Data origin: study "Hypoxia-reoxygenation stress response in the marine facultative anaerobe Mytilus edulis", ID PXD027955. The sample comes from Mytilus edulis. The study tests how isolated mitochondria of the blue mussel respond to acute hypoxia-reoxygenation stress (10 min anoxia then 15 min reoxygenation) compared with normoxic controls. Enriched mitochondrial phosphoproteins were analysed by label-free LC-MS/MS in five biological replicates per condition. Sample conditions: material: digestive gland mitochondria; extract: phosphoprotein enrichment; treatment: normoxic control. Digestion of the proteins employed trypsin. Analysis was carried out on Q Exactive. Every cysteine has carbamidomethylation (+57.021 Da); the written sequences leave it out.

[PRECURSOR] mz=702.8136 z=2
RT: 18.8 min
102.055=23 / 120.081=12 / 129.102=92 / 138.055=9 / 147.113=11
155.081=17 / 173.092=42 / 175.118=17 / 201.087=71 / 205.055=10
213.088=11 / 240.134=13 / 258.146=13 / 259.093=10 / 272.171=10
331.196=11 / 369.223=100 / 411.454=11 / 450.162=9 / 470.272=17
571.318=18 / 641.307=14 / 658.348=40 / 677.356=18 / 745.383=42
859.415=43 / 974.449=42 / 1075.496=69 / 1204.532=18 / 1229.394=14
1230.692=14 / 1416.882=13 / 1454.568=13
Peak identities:
mz,ion
369.223,y3+
201.087,b2+
1075.496,y10+
859.415,y8+
745.383,y7+
974.449,y9+
173.092,a2+
658.348,y6+
102.055,Imm-E
1204.532,y11+
571.318,y5+
470.272,y4+
175.118,y1+
272.171,y2+
259.093,int EE
ID: AEETDNSSTTPPR
Conf.: very strong, 99%
Modifications: none
Theoretical neutral mass: 1403.6165 Da
Precursor mass error: -2.7 ppm
Share of listed intensity explained: 65%
Observed mass: 1403.613 Da
Residues whose order the peaks leave open: A1-E2